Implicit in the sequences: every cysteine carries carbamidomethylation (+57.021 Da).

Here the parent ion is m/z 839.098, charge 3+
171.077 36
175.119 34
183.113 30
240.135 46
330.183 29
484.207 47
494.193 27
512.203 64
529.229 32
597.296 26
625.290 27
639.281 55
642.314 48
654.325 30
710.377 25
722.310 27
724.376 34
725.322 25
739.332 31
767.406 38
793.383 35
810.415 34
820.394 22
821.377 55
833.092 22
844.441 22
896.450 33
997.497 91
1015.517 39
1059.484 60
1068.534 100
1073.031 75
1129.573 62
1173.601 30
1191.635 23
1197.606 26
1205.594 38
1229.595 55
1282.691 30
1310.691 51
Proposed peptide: GSILDAMRPQQLHATEITSSGFR
ID confidence: 0.99
PTMs: none
Intensity explained: 50%
Bonds covered: 12 of 22
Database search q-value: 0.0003
Organism: Homo sapiens
Residues the ladder does not order: G1-I3, A6-R8, P9-Q11, T18-F22
Peaks accounted for:
175.119	y1
240.135	b3-18
654.325	y6
724.376	b13(2+)
767.406	y7
810.415	b15(2+)
833.092	p-18(3+)
844.441	b8
896.450	y8
997.497	y9
1015.517	y18(2+)
1068.534	y10
1073.031	y19(2+)
1129.573	y20(2+)
1197.606	b11
1205.594	y11
1282.691	a12
1310.691	b12

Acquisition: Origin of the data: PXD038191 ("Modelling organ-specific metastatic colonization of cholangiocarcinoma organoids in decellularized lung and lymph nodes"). Taxon: Homo sapiens. Protease for the digest: trypsin. Note that the data were acquired on Orbitrap Fusion Lumos with HCD fragmentation.